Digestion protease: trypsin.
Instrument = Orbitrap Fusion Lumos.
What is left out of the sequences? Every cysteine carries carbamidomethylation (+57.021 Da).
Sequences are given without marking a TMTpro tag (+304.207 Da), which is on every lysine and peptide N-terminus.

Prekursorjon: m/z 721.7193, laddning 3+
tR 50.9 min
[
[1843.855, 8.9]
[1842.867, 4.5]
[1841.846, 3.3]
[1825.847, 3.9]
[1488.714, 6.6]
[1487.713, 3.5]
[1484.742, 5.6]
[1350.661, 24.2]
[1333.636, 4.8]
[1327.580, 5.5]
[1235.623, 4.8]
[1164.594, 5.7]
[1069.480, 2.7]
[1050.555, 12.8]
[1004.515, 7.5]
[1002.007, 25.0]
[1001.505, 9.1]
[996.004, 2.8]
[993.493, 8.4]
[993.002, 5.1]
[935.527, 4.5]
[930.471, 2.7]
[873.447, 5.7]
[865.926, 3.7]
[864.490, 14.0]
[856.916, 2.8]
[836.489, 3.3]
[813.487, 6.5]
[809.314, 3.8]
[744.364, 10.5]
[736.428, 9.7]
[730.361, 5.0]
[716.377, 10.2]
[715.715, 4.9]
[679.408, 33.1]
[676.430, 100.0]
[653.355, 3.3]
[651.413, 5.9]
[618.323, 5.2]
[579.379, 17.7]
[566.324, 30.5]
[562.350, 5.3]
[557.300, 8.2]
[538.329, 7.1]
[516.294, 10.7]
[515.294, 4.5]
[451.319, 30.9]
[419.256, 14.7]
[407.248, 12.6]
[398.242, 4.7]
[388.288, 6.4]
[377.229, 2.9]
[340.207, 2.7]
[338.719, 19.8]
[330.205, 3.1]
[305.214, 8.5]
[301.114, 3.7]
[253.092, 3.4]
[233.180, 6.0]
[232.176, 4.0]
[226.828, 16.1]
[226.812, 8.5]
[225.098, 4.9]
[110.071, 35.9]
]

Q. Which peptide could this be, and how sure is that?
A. NFIGQADNADHPQK
Est. probability: 0.99

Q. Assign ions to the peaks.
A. y1 = 451.319, y2 = 579.379, y3 = 676.430, y3++ = 338.719, y4 = 813.487, y4++ = 407.248, y7++ = 557.300, y11 = 1484.742, b1 = 419.256, b2 = 566.324, b3 = 679.408, b4 = 736.428, b5 = 864.490, b6 = 935.527, b7 = 1050.555, b8 = 1164.594, b9 = 1235.623, b10 = 1350.661, b11 = 1487.713, b11++ = 744.364, b13++ = 856.916, y2-NH3 = 562.350, y3-NH3++ = 330.205, b10-NH3 = 1333.636, a2 = 538.329, a3 = 651.413, a5 = 836.489, precursor-H2O+++ = 715.715, internal DH-CO = 225.098, internal DH = 253.092, internal ADN = 301.114, imm. H = 110.071, cleaved tag = 305.214